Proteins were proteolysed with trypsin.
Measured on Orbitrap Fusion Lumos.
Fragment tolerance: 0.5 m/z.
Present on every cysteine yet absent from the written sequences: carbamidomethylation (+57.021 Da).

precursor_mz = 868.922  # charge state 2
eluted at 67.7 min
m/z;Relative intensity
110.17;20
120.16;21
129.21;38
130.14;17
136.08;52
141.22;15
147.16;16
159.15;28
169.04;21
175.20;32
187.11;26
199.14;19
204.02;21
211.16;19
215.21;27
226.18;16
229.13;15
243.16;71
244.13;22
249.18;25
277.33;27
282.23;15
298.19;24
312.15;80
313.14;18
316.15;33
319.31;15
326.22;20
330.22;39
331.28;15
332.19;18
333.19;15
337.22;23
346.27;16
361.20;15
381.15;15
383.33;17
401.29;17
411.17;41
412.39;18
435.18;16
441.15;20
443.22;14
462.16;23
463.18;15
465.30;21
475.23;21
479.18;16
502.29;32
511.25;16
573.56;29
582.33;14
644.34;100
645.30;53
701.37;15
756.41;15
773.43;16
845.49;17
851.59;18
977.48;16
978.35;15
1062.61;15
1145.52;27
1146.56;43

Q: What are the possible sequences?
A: LESVYPAGFEPLDDGK
Assignment confidence: confident
Not ruled out: none in contention

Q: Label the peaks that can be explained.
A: imm(F) 120.16 | y1-H2O 129.21 | imm(Y) 136.08 | y1 147.16 | y2-NH3 187.11 | y2 204.02 | a2 215.21 | b2 243.16 | b3-H2O 312.15 | y3 319.31 | b3 330.22 | a4 401.29 | b4-H2O 411.17 | y11++ 573.56 | y6 644.34 | y6 isotope 645.30 | y7 773.43 | y9 977.48 | y11 1145.52

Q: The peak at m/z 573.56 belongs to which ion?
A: The signal at m/z 573.56 corresponds to y11++, namely the last 11 residues (PAGFEPLDDGK), charge 2+.

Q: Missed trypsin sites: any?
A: Zero.

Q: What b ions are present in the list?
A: b2 and b3.